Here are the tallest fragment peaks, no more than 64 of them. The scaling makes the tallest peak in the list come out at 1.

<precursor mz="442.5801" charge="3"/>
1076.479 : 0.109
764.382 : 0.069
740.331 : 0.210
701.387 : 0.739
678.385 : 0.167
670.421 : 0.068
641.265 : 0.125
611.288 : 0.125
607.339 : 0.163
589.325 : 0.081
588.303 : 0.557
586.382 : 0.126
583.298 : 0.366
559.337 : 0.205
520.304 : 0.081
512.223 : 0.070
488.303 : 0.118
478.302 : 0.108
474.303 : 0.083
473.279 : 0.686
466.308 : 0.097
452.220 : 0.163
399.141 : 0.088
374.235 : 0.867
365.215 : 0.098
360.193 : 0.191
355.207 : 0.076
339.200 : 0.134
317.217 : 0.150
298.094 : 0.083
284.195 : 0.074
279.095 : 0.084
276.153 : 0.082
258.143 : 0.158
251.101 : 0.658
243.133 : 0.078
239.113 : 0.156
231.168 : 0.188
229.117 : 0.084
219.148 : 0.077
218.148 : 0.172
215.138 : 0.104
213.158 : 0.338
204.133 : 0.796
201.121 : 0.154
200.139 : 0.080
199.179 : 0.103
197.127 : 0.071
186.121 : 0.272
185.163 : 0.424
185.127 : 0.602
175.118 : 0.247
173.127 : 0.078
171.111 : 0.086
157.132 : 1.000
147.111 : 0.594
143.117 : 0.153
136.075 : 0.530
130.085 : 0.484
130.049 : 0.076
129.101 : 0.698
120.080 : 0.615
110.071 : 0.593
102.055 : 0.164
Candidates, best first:
1. VTHC(+57.02)LELVGLGK | 99%
Modified residues: carbamidomethylation on C4 | Elemental formula: C58H100N16O17S | Calculated mass: 1324.7173 Da | Matched intensity: 36% | Bond coverage: 7 of 11 | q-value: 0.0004 | Measured neutral mass: 1324.718 Da
Explained peaks: [(374.235, "y4"), (204.133, "y2"), (129.101, "y1-H2O"), (147.111, "y1"), (110.071, "imm H"), (130.085, "y1-NH3"), (583.298, "a5"), (186.121, "y2-H2O"), (740.331, "b6"), (102.055, "imm E"), (201.121, "b2"), (317.217, "y3"), (586.382, "y6"), (611.288, "b5"), (399.141, "THC(+57.02) internal"), (173.127, "a2"), (512.223, "THC(+57.02)L internal")]

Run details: Proteolytic enzyme: trypsin. Which instrument? Q Exactive. These are deconvoluted peaks, so an ion of higher charge, the precursor included, can appear at its 1+ m/z.